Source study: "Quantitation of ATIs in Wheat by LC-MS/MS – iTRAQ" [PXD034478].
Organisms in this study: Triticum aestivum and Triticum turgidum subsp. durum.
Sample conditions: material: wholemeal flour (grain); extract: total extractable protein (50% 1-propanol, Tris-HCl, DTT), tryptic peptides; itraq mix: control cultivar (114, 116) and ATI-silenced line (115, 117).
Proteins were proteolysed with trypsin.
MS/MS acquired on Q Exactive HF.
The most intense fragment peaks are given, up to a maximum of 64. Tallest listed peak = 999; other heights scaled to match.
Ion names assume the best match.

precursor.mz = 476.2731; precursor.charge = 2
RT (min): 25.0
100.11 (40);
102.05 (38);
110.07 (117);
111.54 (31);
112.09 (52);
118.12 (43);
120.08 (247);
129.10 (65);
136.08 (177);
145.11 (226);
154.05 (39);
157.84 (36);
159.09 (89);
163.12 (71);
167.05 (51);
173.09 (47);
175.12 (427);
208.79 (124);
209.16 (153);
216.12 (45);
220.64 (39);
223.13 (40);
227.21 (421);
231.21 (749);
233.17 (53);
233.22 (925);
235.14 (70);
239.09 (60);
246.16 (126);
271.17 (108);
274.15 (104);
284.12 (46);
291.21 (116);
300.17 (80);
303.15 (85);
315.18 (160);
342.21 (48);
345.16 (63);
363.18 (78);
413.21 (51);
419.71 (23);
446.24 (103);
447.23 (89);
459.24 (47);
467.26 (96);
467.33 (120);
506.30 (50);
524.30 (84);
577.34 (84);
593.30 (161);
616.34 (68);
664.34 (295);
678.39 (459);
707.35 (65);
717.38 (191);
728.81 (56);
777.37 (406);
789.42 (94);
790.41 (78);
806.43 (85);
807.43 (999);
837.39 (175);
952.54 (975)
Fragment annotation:
ion	m/z
y6	678.39
y1	175.12
b5	664.34
Imm-F	120.08
tag ion	145.11
b4	593.30
a1	246.16
y2-NH3	271.17
b1	274.15
b3	446.24
parent-H2O++	467.26
y5	577.34
Imm-R-NH3	112.09
y4	506.30
y3-NH3	342.21
Imm-E	102.05
Top hit: (+144.10)-ETAFALR
Match confidence: 98%
Calculated monoisotopic mass: 950.5307 Da | Mass error: +1.0 ppm | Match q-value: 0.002 | Measured neutral mass: 950.532 Da